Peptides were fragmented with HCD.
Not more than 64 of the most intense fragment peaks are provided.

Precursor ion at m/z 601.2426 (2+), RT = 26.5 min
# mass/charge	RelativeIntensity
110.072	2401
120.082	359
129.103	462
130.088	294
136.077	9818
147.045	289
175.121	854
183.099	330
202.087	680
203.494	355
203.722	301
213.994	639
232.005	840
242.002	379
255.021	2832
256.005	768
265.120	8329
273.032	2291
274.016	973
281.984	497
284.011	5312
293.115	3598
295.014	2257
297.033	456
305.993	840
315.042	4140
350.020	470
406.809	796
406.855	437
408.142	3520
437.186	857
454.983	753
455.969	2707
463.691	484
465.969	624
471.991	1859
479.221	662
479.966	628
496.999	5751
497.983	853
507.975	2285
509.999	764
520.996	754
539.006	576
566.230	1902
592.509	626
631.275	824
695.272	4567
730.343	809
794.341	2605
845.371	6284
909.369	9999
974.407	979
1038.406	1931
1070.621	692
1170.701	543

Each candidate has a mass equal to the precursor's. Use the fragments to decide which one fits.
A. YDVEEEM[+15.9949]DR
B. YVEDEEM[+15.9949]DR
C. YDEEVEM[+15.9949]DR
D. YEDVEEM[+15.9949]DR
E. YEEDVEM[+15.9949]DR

The answer is D, YEDVEEM[+15.9949]DR. How many b and y ions does each candidate match? 5 for A, 5 for B, 6 for C, 9 for D and 6 for E.

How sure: 99%
Matched peaks: 175.121 -> y1 +R, 437.186 -> y3 +M[+15.9949]D, 566.230 -> y4 +E, 695.272 -> y5 +E, 794.341 -> y6 +V, 909.369 -> y7 +D, 1038.406 -> y8 +E, 293.115 -> b2 +YE, 408.142 -> b3 +D, 631.275 -> y5-CH4SO, 730.343 -> y6-CH4SO, 845.371 -> y7-CH4SO, 265.120 -> a2, 136.077 -> immonium Y